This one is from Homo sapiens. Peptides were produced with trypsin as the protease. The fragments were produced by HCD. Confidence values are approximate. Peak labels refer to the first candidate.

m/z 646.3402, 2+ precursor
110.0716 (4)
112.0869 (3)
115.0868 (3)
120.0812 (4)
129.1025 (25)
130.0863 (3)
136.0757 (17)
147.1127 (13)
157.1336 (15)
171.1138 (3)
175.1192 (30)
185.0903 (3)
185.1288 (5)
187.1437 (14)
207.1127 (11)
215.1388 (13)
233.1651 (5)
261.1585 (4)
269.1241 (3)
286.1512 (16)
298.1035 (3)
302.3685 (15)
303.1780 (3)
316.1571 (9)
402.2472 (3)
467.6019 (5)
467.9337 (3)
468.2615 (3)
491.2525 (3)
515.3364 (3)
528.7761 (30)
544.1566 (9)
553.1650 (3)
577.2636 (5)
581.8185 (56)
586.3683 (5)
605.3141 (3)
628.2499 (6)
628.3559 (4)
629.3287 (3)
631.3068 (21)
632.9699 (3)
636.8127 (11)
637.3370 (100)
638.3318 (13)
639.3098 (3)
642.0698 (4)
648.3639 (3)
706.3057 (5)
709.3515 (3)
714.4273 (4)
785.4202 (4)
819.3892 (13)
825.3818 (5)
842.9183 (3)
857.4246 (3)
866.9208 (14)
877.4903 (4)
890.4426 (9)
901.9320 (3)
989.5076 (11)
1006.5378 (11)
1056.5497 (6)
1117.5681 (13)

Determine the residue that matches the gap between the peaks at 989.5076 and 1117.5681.
That is a gap of 128.0605, so it matches glutamine (Q) (residue mass 128.0586).

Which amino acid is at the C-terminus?
The residue is arginine (R).

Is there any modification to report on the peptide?
Modifications to report: none.

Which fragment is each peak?
175.1192  y1 +R
303.1780  y2 +Q
402.2472  y3 +V
515.3364  y4 +L
586.3683  y5 +A
714.4273  y6 +Q
877.4903  y7 +Y
1006.5378  y8 +E
581.8185  y9²⁺ +R
286.1512  b2 +ER
890.4426  b7
989.5076  b8 +V
1117.5681  b9 +Q
269.1241  b2-NH3
637.3370  precursor-H2O²⁺
157.1336  int. AL-CO
185.1288  int. AL
112.0869  immonium R-NH3
136.0757  immonium Y

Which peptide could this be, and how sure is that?
EREYQALVQR, firm, 99%